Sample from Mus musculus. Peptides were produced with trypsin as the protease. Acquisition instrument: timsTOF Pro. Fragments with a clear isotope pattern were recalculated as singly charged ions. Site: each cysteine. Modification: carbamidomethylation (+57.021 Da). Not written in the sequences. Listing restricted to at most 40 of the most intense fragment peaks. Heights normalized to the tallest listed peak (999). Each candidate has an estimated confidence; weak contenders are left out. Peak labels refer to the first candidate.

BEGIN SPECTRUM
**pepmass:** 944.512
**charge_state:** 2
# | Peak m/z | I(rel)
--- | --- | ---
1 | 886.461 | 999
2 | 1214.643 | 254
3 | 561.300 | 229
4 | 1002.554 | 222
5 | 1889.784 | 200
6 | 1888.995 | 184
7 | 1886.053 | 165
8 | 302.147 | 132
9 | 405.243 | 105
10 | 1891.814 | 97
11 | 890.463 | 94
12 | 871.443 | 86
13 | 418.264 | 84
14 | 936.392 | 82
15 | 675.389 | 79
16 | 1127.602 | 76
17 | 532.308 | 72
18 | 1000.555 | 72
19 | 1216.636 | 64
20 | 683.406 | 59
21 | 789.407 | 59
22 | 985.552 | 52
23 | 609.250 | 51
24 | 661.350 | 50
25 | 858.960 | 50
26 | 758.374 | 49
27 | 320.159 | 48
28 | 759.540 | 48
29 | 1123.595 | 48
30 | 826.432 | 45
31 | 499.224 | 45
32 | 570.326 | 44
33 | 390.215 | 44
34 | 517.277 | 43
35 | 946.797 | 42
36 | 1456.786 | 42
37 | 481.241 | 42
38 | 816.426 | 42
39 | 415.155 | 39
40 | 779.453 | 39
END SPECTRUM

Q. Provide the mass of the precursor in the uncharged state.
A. 1887.009 Da [(m/z − 1.00728) × 2].

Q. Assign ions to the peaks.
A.
418.264  y4
532.308  y5 +N
661.350  y6 +E
789.407  y7 +Q
886.461  y8 +P
1127.602  y10 +QI
1214.643  y11 +S
320.159  b3 +ATF
561.300  b5 +LQ
1002.554  b9
302.147  b3-18

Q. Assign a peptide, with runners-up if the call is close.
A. ATFLQISQIPQENSAIK, probability 99%

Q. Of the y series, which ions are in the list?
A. y4, y5, y6, y7, y8, y10 and y11.